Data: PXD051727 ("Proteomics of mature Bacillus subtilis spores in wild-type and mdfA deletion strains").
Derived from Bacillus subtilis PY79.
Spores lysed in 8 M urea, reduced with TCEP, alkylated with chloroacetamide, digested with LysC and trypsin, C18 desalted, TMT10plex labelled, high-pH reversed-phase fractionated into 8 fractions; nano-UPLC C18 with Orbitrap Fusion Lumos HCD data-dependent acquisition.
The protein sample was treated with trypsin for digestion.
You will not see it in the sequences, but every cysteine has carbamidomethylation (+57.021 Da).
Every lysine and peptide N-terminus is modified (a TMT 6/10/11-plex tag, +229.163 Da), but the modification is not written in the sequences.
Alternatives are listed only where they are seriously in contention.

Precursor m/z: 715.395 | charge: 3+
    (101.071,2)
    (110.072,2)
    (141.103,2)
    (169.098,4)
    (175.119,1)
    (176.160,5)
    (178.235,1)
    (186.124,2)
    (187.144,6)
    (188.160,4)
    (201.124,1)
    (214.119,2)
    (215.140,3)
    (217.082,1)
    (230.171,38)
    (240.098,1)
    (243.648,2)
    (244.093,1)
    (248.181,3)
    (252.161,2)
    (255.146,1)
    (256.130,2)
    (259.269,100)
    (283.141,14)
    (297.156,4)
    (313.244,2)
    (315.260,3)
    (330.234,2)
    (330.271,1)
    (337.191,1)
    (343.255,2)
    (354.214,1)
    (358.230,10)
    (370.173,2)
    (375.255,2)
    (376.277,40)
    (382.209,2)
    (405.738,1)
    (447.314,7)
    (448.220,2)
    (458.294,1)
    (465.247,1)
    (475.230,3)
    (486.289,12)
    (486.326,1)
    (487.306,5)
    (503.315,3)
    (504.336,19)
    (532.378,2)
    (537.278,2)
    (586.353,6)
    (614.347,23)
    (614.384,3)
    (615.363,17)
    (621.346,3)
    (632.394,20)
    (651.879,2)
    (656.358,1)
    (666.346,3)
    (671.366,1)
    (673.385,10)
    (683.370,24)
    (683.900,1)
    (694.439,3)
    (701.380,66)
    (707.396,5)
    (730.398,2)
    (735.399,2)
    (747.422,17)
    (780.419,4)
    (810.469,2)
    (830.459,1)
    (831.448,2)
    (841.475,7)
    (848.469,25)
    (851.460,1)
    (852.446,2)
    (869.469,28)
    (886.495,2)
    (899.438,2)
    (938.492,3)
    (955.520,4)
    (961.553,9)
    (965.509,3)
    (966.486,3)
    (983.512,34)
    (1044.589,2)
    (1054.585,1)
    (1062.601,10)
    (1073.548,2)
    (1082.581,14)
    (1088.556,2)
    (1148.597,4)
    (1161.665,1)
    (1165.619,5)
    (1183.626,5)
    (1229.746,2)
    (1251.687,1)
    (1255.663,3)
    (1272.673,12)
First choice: QQQSPANVTLTDQQK
Certainty: 99%
Molecular formula: C85[13C]8H156N24[15N]2O31
Monoisotopic mass: 2143.1639 Da
Cleavages seen: 13 of 14
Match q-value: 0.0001
Protein: Uncharacterized protein YckD (yckD, P42402)
Residues: 30-44
Organism: Bacillus subtilis
Matched peaks: y1 = 376.277 | y2 = 504.336 | y3 = 632.394 | y4 = 747.422 | y5 = 848.469 | y6 = 961.553 | y7 = 1062.601 | y8 = 1161.665 | b1 = 358.230 | b2 = 486.289 | b3 = 614.347 | b4 = 701.380 | b6 = 869.469 | b7 = 983.512 | b8 = 1082.581 | b9 = 1183.626 | y2-H2O = 486.326 | y2-NH3 = 487.306 | y3-H2O = 614.384 | y3-NH3 = 615.363 | y4-NH3 = 730.398 | y5-H2O = 830.459 | y5-NH3 = 831.448 | y7-H2O = 1044.589 | b4-H2O = 683.370 | b5-H2O = 780.419 | b6-H2O = 851.460 | b6-NH3 = 852.446 | b7-H2O = 965.509 | b7-NH3 = 966.486 | b9-H2O = 1165.619 | a1 = 330.234 | a2 = 458.294 | a3 = 586.353 | a4 = 673.385 | a6 = 841.475 | a7 = 955.520 | a8 = 1054.585 | internal-PA-CO = 141.103 | internal-PA = 169.098 | internal-NV-CO = 186.124 | internal-TL-CO = 187.144 | internal-VT = 201.124 | internal-NV = 214.119 | internal-TL = 215.140 | internal-TD = 217.082 | internal-DQ = 244.093 | internal-SPA = 256.130 | internal-PAN = 283.141 | internal-SPAN = 370.173 | internal-PANV = 382.209 | imm Q = 101.071 | tag ion = 230.171